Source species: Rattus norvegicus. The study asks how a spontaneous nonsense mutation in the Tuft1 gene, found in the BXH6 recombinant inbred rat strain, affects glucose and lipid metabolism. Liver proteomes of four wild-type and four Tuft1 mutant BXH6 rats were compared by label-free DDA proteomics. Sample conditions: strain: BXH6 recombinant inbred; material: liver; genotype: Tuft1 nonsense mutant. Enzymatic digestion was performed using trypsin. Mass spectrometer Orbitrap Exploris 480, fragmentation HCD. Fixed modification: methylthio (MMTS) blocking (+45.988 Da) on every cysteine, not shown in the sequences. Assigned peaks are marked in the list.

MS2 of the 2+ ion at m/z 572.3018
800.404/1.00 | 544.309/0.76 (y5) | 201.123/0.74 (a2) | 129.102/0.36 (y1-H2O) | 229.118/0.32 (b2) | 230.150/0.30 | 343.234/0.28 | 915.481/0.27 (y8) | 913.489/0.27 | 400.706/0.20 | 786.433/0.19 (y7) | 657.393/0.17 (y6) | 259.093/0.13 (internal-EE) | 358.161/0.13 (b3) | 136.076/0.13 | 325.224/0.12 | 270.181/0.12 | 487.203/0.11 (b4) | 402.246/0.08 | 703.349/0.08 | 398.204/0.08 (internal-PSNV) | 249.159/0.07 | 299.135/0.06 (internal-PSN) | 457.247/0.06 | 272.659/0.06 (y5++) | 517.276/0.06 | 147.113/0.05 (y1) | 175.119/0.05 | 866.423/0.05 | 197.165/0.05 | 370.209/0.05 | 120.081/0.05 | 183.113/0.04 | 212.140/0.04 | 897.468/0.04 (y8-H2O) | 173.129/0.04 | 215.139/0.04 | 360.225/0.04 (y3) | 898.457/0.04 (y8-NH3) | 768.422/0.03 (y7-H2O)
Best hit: DLEEIPSNVK
Conf.: near certain, 99%
Modified residues: none; Monoisotopic mass: 1142.5819 Da; Share of listed intensity explained: 53%; Cleavages seen: 6 of 9; Observed mass: 1142.589 Da